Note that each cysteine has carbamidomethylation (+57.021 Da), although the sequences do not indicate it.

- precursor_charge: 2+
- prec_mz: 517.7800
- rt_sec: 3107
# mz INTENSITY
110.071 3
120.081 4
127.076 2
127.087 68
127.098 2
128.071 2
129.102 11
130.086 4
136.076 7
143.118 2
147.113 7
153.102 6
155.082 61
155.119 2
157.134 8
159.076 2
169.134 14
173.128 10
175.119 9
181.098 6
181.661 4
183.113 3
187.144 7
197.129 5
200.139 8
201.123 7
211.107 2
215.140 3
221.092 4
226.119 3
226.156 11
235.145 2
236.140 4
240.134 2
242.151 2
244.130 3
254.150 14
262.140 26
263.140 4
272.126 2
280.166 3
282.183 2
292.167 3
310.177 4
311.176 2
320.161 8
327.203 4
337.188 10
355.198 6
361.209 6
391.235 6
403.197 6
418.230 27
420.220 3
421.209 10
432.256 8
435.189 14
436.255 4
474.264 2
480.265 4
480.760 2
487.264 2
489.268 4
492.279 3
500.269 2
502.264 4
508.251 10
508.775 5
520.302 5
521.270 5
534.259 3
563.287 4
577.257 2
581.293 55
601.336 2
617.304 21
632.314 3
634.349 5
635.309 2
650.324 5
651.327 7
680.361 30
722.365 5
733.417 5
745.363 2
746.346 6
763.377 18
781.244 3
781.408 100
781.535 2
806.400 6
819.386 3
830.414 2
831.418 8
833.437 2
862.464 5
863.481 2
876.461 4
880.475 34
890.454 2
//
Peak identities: 127.087 [a2], 129.102 [y1-H2O], 130.086 [y1-NH3], 136.076 [imm. Y], 147.113 [y1], 155.082 [b2], 169.134 [int. PV-CO], 173.128 [int. VT-CO], 183.113 [int. VT-H2O], 197.129 [int. PV], 201.123 [int. VT], 221.092 [int. YG], 226.156 [a3], 235.145 [int. VY-CO], 236.140 [b3-H2O], 244.130 [y2-H2O], 254.150 [b3], 262.140 [y2], 263.140 [int. VY], 272.126 [int. GVD], 320.161 [int. VYG], 327.203 [a4], 337.188 [b4-H2O], 355.198 [b4], 361.209 [y3], 418.230 [y4], 421.209 [int. TVYG], 435.189 [int. YGVD], 436.255 [b5-H2O], 480.265 [y9-H2O^2+], 480.760 [y9-NH3^2+], 489.268 [y9^2+], 508.775 [precursor-H2O^2+], 563.287 [y5-H2O], 581.293 [y5], 680.361 [y6], 781.408 [y7], 862.464 [y8-H2O], 880.475 [y8]
Possible identities:
1. GPVTVYGVDK - 99%
PTMs: none; Elemental formula: C47H75N11O15; Calculated mass: 1033.5444 Da; Cleavages seen: 9 of 9; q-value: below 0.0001; From protein: 2,3,4,5-tetrahydropyridine-2,6-dicarboxylate N-succinyltransferase (dapD, P9WP21); Protein positions: 138-147; Organism: Mycobacterium tuberculosis

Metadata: The analysed material came from Mycobacterium tuberculosis H37Rv. Cleaved with trypsin. For these measurements the instrument was Orbitrap Eclipse.